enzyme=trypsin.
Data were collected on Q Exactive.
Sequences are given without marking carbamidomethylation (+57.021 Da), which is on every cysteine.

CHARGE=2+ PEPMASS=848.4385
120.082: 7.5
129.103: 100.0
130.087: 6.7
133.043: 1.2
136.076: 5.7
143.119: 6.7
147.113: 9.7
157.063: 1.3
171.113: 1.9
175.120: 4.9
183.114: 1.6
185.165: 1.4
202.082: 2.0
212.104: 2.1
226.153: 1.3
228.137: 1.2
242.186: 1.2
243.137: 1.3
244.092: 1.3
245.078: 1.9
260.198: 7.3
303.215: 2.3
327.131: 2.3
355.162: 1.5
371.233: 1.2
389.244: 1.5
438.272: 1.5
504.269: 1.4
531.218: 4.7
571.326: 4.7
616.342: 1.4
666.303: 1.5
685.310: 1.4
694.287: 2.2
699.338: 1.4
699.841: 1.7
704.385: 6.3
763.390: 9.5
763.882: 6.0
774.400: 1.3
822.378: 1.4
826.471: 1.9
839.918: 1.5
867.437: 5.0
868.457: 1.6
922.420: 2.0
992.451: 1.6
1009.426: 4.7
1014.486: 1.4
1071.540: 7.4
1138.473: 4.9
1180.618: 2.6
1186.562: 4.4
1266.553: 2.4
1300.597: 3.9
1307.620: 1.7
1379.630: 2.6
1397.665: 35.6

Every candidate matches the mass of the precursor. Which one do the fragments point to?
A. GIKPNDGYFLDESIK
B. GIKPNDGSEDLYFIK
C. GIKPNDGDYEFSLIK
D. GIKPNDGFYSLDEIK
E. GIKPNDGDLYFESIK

(D)
Ion matches (b and y): 10 for A, 9 for B, 9 for C, 14 for D and 9 for E.

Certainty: 99%
Assigned peaks: 120.082 -> imm. F | 129.103 -> y1-H2O | 130.087 -> y1-NH3 | 136.076 -> imm. Y | 143.119 -> a2 | 147.113 -> y1 | 171.113 -> b2 | 212.104 -> internal PN | 242.186 -> y2-H2O | 243.137 -> internal EI | 245.078 -> internal DE | 260.198 -> y2 | 327.131 -> internal PND | 371.233 -> y3-H2O | 389.244 -> y3 | 504.269 -> y4 | 531.218 -> internal PNDGF | 694.287 -> internal PNDGFY | 699.338 -> y12++ | 699.841 -> y12++ isotope | 704.385 -> y6 | 763.390 -> y13++ | 839.918 -> precursor-NH3++ | 867.437 -> y7 | 1071.540 -> y9 | 1186.562 -> y10 | 1300.597 -> y11 | 1307.620 -> b12 | 1379.630 -> y12-H2O | 1397.665 -> y12